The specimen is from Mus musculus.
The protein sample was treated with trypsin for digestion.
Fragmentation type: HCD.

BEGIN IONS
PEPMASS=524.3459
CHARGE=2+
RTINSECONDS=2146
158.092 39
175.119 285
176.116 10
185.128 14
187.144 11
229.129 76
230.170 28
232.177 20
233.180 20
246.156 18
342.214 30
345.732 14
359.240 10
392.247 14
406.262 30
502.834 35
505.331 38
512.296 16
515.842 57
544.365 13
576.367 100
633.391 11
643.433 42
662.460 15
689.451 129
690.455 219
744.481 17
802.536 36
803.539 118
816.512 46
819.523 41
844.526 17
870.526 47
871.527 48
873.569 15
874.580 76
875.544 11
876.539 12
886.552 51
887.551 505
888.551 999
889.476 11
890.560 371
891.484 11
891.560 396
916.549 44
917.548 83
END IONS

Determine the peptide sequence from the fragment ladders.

The precursor ion (m/z 524.3459, charge 2+) has a neutral mass of 1046.677 Da.

y ladder as read from the C-terminus, with water plus a proton (19.018) as the base:
y1 175.119: +156.101 = R
y2 246.156: +71.037 = A
y3 359.240: +113.084 = L/I
Delta mass, final y ion to intact peptide (MH+): 688.44 = a stretch of undetermined residues

Starting from a proton (1.007), the b series reads from the N-terminus:
b1 406.262: +405.255 = T with the terminal +304.21
b2 505.331: +99.069 = V
b3 576.367: +71.036 = A
b4 689.451: +113.084 = L/I
b5 802.536: +113.085 = L/I
b6 873.569: +71.033 = A
Whole peptide (MH+, less water) minus the last b ion: 156.10 = R

Record: peptide [+304.2071]-TVAIIAR, matched; mass 1046.677 Da, calculated. Caveat: nothing in these steps tells L from I.

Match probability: 90%
Labelled peaks: 175.119 y1+; 689.451 b4+; 576.367 b3+; 229.129 y2-NH3+; 158.092 y1-NH3+; 505.331 b2+; 802.536 b5+; 342.214 y3-NH3+; 406.262 b1+; 246.156 y2+; 873.569 b6+; 359.240 y3+